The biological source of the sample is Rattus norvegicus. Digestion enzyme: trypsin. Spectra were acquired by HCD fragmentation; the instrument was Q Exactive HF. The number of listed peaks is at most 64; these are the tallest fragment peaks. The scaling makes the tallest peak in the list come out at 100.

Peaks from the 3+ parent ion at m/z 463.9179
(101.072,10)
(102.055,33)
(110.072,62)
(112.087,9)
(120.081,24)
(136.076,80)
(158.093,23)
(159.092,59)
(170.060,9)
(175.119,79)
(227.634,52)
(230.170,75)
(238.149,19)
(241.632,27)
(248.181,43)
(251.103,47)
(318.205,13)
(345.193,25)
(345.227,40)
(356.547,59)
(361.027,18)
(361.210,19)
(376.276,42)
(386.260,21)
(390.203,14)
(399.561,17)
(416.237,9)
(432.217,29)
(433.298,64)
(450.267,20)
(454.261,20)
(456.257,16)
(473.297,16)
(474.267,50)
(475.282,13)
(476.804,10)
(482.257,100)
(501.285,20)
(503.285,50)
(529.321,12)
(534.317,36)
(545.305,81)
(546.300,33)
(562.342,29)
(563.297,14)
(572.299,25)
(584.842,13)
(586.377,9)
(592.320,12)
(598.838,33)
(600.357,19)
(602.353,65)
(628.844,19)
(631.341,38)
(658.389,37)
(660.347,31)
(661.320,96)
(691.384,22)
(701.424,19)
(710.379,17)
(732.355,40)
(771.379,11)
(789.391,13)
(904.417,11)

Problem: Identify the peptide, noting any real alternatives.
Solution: [TMT6plex]-MANDAILQER [almost certain, 99%]

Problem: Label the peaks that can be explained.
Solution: 101.072 imm Q, 102.055 imm E, 112.087 imm R-NH3, 158.093 y1-NH3, 175.119 y1, 230.170 tag ion, 361.210 b1, 432.217 y3, 545.305 y4, 658.389 y5, 661.320 b4, 732.355 b5
Likely co-fragmented peptide: [TMT6plex]-C[Carbamidomethyl]IVVEEGK[TMT6plex]/3 at m/z 464.60, with 376.276 y1, 433.298 y2, 503.285 b2, 562.342 y3, 602.353 b3, 691.384 y4, 701.424 b4